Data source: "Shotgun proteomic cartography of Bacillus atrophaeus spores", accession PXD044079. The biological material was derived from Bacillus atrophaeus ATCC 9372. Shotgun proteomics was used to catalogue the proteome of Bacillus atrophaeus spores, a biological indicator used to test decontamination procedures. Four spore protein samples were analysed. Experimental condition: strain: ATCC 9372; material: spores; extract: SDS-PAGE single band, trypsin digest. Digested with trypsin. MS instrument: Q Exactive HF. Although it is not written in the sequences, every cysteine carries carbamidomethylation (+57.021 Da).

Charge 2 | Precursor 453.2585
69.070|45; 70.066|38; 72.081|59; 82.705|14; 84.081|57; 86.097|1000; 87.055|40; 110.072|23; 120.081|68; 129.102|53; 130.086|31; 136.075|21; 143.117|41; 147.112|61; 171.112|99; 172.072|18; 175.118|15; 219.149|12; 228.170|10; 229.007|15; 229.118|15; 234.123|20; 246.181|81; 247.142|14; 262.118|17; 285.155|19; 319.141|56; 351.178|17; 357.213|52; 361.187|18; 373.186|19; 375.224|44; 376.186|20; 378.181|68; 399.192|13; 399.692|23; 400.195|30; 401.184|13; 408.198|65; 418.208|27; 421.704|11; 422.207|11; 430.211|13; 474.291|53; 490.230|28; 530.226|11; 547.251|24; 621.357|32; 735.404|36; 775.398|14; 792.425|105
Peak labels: y1 147.112, y2 246.181, y3 375.224, y4 474.291, y5 621.357, y6 735.404, y7 792.425, b2 171.112, b3 285.155, y1-H2O 129.102, y1-NH3 130.086, y2-H2O 228.170, y3-H2O 357.213, y7-NH3 775.398, a2 143.117, int. GN 172.072, int. FV-CO 219.149, int. VE 229.118, int. NF-CO 234.123, int. FV 247.142, int. NF 262.118, int. GNF 319.141, int. NFV 361.187, int. FVE 376.186, int. GNFV 418.208, int. NFVE 490.230, immonium V 72.081, immonium K-NH3 84.081, immonium L/I 86.097, immonium N 87.055, immonium F 120.081
Plausible peptides:
  IGNFVEVK - 99%
Formula: C42H68N10O12
Bonds covered: 7 of 7
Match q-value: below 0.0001
Organism: Bacillus atrophaeus
Precursor neutral mass: 904.502 Da